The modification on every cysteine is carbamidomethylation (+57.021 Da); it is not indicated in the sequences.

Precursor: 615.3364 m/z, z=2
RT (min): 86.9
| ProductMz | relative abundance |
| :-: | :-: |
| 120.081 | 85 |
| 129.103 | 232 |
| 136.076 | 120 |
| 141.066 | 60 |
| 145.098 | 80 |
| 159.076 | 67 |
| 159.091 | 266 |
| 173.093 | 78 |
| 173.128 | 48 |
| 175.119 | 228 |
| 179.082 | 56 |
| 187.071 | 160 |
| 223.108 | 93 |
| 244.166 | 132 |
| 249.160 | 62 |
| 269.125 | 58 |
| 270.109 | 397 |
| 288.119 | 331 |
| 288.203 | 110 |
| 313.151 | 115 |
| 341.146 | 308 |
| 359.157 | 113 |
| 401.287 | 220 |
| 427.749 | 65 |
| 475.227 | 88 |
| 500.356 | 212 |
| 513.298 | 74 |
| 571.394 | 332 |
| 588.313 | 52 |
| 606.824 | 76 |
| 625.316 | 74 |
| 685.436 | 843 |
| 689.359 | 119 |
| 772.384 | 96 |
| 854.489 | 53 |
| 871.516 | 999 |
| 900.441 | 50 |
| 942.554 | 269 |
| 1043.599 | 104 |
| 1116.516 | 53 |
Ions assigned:
- internal TA-CO, 145.098
- a(2), 159.076
- immonium W, 159.091
- internal TA, 173.093
- y(1), 175.119
- b(2), 187.071
- b(3)-H2O, 270.109
- b(3), 288.119
- y(2), 288.203
- b(4)-H2O, 341.146
- b(4), 359.157
- y(3), 401.287
- y(7)-NH3^2+, 427.749
- y(4), 500.356
- y(9)-H2O^2+, 513.298
- y(5), 571.394
- prec-NH3^2+, 606.824
- y(6), 685.436
- y(7)-NH3, 854.489
- y(7), 871.516
- y(8), 942.554
- y(9), 1043.599
Candidate peptides:
1) ADTAWNAVLLR (confident)
Modified residues: none | Elemental formula: C55H88N16O16 | Calculated mass: 1228.6564 Da | Error: +1.5 ppm | Backbone bonds with an ion: 9 of 10 | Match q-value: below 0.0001 | From protein: UDP-glucose 4-epimerase (Gale, Q8R059) | Position in protein: 173-183 | Organism: Mus musculus | Neutral mass: 1228.658 Da

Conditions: This sample is of Mus musculus origin. The sample: genotype: wild type; health: healthy. Enzymatic digestion was performed using trypsin. MS/MS on Q Exactive HF-X, fragmentation by HCD.